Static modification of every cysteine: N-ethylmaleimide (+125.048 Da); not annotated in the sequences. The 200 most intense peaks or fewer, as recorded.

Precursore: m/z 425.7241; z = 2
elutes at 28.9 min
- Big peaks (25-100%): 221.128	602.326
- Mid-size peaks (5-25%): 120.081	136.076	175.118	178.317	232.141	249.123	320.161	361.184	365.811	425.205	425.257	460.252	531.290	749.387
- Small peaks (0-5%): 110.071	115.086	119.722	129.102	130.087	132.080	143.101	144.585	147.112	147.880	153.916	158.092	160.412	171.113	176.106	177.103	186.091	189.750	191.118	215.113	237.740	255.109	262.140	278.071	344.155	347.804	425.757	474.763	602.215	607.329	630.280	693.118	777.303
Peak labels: y1 +R = 175.118, y2 +G = 232.141, y3 +E = 361.184, y4 +V = 460.252, y5 +A = 531.290, y6 +A = 602.326, y7 +F = 749.387, b2 +TF = 249.123, b3 +A = 320.161, y1-NH3 = 158.092, y2-NH3 = 215.113, y3-NH3 = 344.155, a2 = 221.128, internal AV = 171.113, Imm-F = 120.081
Putative peptide: TFAAVEGR (near certain)
Modified residues: none
Calculated mass: 849.4345 Da
Explained intensity: 71%
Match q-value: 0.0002
Precursor neutral mass: 849.434 Da

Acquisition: The study covers Yarrowia lipolytica and Rhodotorula toruloides. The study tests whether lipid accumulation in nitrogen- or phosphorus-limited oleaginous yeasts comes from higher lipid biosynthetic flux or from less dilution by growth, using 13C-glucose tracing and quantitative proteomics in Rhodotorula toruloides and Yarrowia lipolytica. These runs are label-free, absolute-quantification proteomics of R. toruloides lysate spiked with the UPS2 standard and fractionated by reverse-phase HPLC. Sample details: strain: IFO0880; material: cells; method: label-free data-dependent acquisition, Orbitrap Fusion Lumos. Proteins were proteolysed with trypsin. Fragmentation type: HCD.